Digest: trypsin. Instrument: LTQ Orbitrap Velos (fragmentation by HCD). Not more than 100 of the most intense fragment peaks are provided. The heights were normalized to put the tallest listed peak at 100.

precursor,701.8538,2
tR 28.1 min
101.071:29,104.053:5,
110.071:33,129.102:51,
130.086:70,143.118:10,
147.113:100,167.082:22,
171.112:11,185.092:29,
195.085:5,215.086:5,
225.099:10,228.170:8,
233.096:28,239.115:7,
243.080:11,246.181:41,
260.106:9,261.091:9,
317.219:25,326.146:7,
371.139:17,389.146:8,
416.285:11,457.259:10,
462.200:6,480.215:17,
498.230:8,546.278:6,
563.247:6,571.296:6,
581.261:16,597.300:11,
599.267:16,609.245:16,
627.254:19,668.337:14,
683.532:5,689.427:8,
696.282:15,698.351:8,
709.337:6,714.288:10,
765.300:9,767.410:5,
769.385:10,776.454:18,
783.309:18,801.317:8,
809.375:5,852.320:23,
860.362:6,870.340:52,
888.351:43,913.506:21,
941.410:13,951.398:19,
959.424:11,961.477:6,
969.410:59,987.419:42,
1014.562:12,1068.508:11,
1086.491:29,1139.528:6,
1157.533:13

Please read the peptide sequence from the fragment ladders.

For the precursor at m/z 701.8538 in charge state 2+, the neutral mass is 1401.693 Da.

We read the y series from the C-terminus, starting from water plus a proton (19.018):
y1 147.113: +128.095 = K
y2 246.181: +99.068 = V
y3 317.219: +71.038 = A
y4 416.285: +99.066 = V
y 689.427: +273.142 = an unresolved gap
y 776.454: +87.027 = S
y 913.506: +137.052 = H
y 1014.562: +101.056 = T
Remaining mass between the last y ion and MH+: 388.14 = an unresolved gap

b ladder, starting at 1.007 for a proton, read from the N-terminus:
b2 261.091: +260.084 = a gap that could be E + M
b3 389.146: +128.055 = Q
b5 627.254: +238.108 = a gap that could be H + T
b6 714.288: +87.034 = S
b7 801.317: +87.029 = S
b8 888.351: +87.034 = S
b9 987.419: +99.068 = V
b10 1086.491: +99.072 = V
b11 1157.533: +71.042 = A
(MH+ - H2O) less the final b ion: 227.16 = a gap that could be A + R, or K + V

Reading, N- to C-terminus: <gap 260.084>QTHSSSVVAVK (unresolved stretches are given as masses).

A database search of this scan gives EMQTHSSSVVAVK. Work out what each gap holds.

Gap 260.084 -> EM (260.083)
Its calculated mass is 1401.692 Da, and the precursor gives 1401.693.

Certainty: very high
Ion assignments:
147.113 y1
130.086 y1-NH3
969.410 b9-H2O
870.340 b8-H2O
129.102 y1-H2O
888.351 b8
987.419 b9
246.181 y2
110.071 H immonium
1086.491 b10
101.071 Q immonium
233.096 a2
317.219 y3
913.506 y9
627.254 b5
776.454 y8
783.309 b7-H2O
371.139 b3-H2O
609.245 b5-H2O
696.282 b6-H2O
1157.533 b11
1014.562 y10
243.080 b2-H2O
416.285 y4
959.424 a9
171.112 VA internal
457.259 y9²⁺
714.288 b6
143.118 VA-CO internal
225.099 HS internal
261.091 b2
260.106 MQ internal
801.317 b7
228.170 y2-H2O
389.146 b3
689.427 y7
239.115 TH internal
326.146 THS internal
1139.528 b11-H2O
860.362 a8
104.053 M immonium